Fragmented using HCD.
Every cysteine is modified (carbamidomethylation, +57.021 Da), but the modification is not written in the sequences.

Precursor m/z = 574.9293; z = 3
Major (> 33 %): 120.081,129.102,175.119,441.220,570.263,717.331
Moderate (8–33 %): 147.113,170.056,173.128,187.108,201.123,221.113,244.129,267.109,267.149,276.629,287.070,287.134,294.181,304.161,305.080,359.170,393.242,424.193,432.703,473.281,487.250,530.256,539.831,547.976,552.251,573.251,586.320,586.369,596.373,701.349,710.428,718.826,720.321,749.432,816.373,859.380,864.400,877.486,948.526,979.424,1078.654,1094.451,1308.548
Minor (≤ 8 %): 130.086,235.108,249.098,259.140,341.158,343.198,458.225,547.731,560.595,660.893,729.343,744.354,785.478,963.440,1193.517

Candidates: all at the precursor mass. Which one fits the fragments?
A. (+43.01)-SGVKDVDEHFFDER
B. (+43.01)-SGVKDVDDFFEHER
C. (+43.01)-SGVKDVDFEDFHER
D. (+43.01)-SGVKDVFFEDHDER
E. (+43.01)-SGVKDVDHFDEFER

B

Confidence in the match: 99%
Peak assignments:
- 120.081: Imm-F
- 170.056: b2-H2O
- 175.119: y1
- 221.113: y3++
- 244.129: internal KD
- 249.098: internal EH-H2O
- 259.140: a3
- 267.109: internal EH
- 276.629: y4-H2O++
- 287.134: b3
- 304.161: y2
- 343.198: internal VKD
- 359.170: y5++
- 424.193: y3-NH3
- 432.703: y6++
- 441.220: y3
- 458.225: internal KDVD
- 530.256: b5
- 547.731: y8++
- 552.251: y4-H2O
- 570.263: y4
- 717.331: y5
- 718.826: y11++
- 744.354: b7
- 859.380: b8
- 864.400: y6
- 979.424: y7
- 1094.451: y8
- 1193.517: y9
- 1308.548: y10